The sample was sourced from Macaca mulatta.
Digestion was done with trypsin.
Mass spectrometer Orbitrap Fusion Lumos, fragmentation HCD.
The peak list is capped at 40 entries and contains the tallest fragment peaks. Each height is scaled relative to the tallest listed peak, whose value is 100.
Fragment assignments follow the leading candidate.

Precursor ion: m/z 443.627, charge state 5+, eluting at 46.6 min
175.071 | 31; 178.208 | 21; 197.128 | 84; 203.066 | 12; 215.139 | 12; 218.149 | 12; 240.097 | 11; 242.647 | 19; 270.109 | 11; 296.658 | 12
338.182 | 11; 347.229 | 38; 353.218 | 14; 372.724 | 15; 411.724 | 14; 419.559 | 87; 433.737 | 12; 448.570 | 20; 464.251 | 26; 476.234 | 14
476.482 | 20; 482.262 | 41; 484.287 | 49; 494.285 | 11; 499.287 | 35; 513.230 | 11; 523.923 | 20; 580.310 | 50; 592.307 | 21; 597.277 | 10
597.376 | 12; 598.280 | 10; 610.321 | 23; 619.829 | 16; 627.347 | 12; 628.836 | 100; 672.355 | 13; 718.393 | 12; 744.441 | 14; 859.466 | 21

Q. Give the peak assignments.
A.
mz,ion
175.071,int(DS-CO)
203.066,int(DS)
215.139,a2
242.647,y4²⁺
270.109,int(PGD)
338.182,int(LHS)
347.229,y3
353.218,b3-H2O
372.724,y6²⁺
419.559,y11³⁺
448.570,y12³⁺
482.262,b4-H2O
484.287,y4
494.285,y8²⁺
499.287,int(LKEQ)
513.230,int(PGDKD)
580.310,y10²⁺
597.376,y5
610.321,b5-H2O
619.829,y11-H2O²⁺
628.836,y11²⁺
672.355,y12²⁺
744.441,y6
859.466,y7

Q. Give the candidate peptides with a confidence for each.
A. ELKEQQDSPGDKDFLHSLK
Reliability: almost certain, 99%

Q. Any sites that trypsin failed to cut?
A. 2 left uncut: after K3 and K12.

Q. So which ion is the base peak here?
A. m/z: 628.836 | Ion: y11²⁺ | Description: the last 11 residues (PGDKDFLHSLK), charge 2+